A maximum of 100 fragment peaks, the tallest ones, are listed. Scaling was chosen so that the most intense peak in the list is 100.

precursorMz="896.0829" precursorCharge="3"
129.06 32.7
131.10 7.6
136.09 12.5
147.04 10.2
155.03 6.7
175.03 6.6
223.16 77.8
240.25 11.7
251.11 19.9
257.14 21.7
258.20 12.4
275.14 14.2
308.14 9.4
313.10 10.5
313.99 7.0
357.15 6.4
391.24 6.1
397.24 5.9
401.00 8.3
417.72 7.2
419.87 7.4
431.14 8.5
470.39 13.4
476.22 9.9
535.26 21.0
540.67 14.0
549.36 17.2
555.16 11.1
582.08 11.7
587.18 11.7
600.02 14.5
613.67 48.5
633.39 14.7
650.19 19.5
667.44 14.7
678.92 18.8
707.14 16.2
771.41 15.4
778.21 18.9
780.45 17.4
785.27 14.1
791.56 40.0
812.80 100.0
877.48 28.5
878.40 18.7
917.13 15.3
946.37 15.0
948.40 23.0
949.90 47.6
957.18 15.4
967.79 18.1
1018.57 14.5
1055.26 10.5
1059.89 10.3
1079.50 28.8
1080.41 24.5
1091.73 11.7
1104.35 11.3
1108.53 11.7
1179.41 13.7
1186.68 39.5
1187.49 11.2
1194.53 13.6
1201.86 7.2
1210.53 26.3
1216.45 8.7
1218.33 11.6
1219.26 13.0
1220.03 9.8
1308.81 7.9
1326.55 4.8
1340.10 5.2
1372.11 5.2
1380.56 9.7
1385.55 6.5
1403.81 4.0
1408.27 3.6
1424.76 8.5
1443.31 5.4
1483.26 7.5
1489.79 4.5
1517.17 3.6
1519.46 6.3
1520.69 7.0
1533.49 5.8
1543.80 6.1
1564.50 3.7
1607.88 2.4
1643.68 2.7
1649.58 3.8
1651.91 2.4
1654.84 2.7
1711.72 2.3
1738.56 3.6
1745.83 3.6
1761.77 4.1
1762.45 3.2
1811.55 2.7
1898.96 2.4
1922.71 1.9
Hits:
* SYPGVM(ox)HSTNQEEMMAVKDFLQK: 98%
Chemical formula: C115H180N30O38S3
Theoretical neutral mass: 2685.2237 Da
Precursor mass error: +1.2 ppm
Intensity explained: 45%
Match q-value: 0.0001
Observed mass: 2685.227 Da
Order not fixed by the main ion series: S1-Y2, G4-V5, S8-E13, F20-L21
Peak labels:
812.80,y21^3+
223.16,a2
949.90,y16^2+
129.06,y1-H2O
1079.50,y9
877.48,y7
1210.53,y10
1080.41,y9 iso1
948.40,y8
257.14,y2-H2O
535.26,y4
251.11,b2
650.19,y5
778.21,y6
878.40,y7 iso1
780.45,y20^3+
1018.57,y17^2+
275.14,y2
136.09,imm. Y
1091.73,y18^2+
1218.33,b11 or y21^2+
147.04,y1
476.22,a5
1738.56,b15
1898.96,y16

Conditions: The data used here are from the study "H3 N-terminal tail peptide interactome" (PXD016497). organism=Xenopus laevis. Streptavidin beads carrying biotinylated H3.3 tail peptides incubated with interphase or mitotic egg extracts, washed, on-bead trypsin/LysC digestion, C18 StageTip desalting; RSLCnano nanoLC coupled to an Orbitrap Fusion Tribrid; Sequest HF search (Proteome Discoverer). Recorded for this sample: material: egg extract; extract: biotinylated H3.3 N-terminal tail peptide pull-down, streptavidin beads. Proteolytic enzyme: trypsin. Fragmentation by HCD. Fragments were measured at unit resolution, so match them within 0.5 m/z.